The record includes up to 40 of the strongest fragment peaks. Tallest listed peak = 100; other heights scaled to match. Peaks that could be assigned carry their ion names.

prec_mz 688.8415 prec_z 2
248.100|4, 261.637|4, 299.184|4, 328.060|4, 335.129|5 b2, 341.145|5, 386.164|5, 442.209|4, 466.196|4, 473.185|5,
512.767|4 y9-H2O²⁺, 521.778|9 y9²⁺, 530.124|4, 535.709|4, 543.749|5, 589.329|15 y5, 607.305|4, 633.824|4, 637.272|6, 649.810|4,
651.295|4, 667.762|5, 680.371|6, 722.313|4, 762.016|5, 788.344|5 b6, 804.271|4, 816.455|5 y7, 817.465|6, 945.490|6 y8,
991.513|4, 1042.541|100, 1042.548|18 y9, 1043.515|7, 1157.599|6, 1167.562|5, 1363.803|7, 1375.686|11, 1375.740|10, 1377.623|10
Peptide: (cam)-YNPENLATLER
Confidence in the match: 35%
Alternative assignments: another sequence or form (prob. 65%)

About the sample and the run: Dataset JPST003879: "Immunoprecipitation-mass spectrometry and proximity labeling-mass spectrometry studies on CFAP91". The sample analysed here came from Mus musculus. The sample: method: nanoLC-MS/MS, timsTOF Pro. The enzyme used for digestion was trypsin.